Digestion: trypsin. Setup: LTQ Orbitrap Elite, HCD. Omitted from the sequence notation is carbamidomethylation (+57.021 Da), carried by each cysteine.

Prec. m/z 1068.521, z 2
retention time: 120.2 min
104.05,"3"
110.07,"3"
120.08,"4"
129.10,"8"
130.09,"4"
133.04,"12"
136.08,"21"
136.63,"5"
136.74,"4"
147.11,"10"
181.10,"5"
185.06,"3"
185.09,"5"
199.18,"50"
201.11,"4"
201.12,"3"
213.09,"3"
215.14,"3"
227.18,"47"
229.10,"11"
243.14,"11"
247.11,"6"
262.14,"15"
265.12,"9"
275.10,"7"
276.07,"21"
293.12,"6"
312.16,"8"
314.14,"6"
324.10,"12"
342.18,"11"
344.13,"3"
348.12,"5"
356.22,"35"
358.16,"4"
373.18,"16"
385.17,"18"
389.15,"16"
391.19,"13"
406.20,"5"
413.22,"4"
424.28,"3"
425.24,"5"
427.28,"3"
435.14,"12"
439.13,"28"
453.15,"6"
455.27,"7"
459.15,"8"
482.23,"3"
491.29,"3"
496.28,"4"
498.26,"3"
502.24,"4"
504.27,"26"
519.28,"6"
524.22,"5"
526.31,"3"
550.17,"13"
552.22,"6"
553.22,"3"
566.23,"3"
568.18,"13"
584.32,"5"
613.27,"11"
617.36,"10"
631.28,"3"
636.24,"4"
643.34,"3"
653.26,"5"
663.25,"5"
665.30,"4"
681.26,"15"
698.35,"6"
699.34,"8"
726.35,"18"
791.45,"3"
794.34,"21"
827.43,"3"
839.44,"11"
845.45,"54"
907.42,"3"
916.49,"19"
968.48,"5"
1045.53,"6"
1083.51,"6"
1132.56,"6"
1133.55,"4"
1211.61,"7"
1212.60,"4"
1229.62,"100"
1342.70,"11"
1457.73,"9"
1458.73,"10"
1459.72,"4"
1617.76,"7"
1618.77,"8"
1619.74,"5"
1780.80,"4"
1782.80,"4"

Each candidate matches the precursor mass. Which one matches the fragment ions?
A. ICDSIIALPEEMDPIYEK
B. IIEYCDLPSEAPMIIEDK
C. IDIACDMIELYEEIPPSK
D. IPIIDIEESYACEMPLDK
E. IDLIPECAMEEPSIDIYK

Answer: B
For the b and y ions, the match counts are 2 for A, 18 for B, 1 for C, 2 for D and 1 for E.

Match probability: 99%
Identified fragments: y1 = 147.11 | y2 = 262.14 | y3 = 391.19 | y4 = 504.27 | y5 = 617.36 | y7 = 845.45 | y8 = 916.49 | y9 = 1045.53 | y10 = 1132.56 | y11 = 1229.62 | y12 = 1342.70 | y13 = 1457.73 | y14 = 1617.76 | b2 = 227.18 | b3 = 356.22 | b4 = 519.28 | b6 = 794.34 | b7 = 907.42 | y1-H2O = 129.10 | y1-NH3 = 130.09 | y3-H2O = 373.18 | y7-H2O = 827.43 | y11-H2O = 1211.61 | y11-NH3 = 1212.60 | a2 = 199.18 | a4 = 491.29 | internal PS = 185.09 | internal PM-CO = 201.11 | internal IE-CO = 215.14 | internal PM = 229.10 | internal IE = 243.14 | internal EY-CO = 265.12 | internal EY-H2O = 275.10 | internal CD = 276.07 | internal EY = 293.12 | internal PSE = 314.14 | internal YC = 324.10 | internal IED = 358.16 | internal PSEA = 385.17 | internal CDL = 389.15 | internal IEY = 406.20 | internal APMI = 413.22 | internal EYC-H2O = 435.14 | internal YCD = 439.13 | internal EYC = 453.15 | internal PMII = 455.27 | internal PSEAP = 482.23 | internal IEYC = 566.23 | internal EYCD = 568.18 | internal PSEAPM = 613.27 | internal PMIIED = 699.34 | Imm-M = 104.05 | Imm-C(cam) = 133.04 | Imm-Y = 136.08 | y13 isotope = 1458.73 | y14 isotope = 1618.77